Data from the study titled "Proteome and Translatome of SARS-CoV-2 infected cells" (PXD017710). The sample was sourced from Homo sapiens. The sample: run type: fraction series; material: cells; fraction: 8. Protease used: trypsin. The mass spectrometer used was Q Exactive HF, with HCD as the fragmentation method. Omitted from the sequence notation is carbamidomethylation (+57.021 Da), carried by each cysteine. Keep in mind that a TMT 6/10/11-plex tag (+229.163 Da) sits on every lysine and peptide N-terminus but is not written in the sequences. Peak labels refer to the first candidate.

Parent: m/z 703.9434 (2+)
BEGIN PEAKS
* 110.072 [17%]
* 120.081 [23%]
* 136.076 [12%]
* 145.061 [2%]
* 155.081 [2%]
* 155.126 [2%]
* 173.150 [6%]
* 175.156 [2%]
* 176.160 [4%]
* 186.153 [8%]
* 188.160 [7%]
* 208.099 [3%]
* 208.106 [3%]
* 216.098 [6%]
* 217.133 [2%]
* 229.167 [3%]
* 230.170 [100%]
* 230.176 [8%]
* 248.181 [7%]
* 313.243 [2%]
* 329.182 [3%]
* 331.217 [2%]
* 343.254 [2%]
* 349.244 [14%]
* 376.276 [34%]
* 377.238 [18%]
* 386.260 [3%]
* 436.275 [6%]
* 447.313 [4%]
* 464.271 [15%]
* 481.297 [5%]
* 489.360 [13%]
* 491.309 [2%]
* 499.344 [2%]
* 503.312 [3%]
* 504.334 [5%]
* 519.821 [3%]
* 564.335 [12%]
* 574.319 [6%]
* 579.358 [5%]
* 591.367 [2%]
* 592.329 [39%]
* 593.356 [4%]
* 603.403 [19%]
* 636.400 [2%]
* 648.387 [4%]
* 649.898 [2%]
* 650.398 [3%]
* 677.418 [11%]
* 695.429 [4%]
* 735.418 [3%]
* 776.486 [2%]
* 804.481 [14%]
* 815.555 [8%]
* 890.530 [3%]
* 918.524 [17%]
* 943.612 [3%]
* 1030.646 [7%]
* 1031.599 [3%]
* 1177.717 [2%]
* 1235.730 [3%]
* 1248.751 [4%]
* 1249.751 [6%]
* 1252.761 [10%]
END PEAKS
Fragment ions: whole tag = 230.17; b3 = 592.33; y1 = 376.28; imm(F) = 120.08; y3 = 603.40; b1 = 377.24; b6 = 918.52; b2 = 464.27; a1 = 349.24; b5 = 804.48; y2 = 489.36; a3 = 564.34; y5 = 815.56; y7 = 1030.65; a2 = 436.28; int(SQ) = 216.10; b3-H2O = 574.32; prec-NH3++ = 695.43; int(SQI) = 329.18; a6 = 890.53; b7 = 1031.60; y6 = 943.61; a5 = 776.49
Possible sequences:
1) FSQIVNLK, 0.99
Chemical formula: C60[13C]8H113N13[15N]2O16; Calculated mass: 1405.8699 Da; Error: +1.7 ppm; Explained intensity: 67%; Source protein: Cleavage and polyadenylation specificity factor subunit 2 (CPSF2, Q9P2I0); Taxon: Homo sapiens; Stretches of unproven order: I4-V5